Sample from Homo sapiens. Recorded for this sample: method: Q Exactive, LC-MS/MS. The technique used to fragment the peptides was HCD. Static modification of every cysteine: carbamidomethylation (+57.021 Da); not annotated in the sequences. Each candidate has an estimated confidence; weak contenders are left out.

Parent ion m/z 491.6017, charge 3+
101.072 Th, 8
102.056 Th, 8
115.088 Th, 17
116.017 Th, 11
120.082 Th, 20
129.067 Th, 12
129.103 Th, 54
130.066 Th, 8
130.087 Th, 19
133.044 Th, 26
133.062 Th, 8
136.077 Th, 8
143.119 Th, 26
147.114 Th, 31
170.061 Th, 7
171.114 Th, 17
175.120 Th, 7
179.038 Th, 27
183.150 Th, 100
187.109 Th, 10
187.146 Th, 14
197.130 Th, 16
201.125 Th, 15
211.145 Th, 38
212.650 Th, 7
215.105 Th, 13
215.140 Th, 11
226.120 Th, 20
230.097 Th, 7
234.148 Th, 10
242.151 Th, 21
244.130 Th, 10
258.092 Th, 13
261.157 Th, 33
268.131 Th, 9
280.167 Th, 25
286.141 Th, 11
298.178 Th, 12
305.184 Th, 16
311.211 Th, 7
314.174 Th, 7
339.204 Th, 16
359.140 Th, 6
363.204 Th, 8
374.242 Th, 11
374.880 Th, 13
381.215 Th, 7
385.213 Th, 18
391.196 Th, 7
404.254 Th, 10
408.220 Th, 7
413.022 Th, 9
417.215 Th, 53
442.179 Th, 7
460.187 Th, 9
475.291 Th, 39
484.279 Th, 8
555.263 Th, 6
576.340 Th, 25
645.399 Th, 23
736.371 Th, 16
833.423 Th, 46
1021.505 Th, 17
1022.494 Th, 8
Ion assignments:
101.072,a(2)
129.067,b(2)
129.103,y(1)-H2O
130.087,y(1)-NH3
133.044,imm. C(cam)
147.114,y(1)
242.151,b(3)
244.130,y(2)-NH3
261.157,y(2)
268.131,int. STP-H2O
280.167,int. PIS-H2O
286.141,int. STP
298.178,int. PIS
311.211,a(4)
339.204,b(4)
359.140,int. TPC
374.242,y(3)
417.215,y(7)^2
460.187,int. TPCT
475.291,y(4)
576.340,y(5)
736.371,y(6)
833.423,y(7)
1021.505,y(9)
Likeliest peptide: AGLPISTPCTTINK
Posterior probability: 0.99
Next best: none found
PTMs: only the fixed ones
Molecular formula: C63H109N17O21S
Calculated mass: 1471.7705 Da
Backbone bonds with an ion: 11 of 13
From protein: Acetyl-CoA acetyltransferase, mitochondrial (ACAT1, P24752)
Neutral mass: 1471.783 Da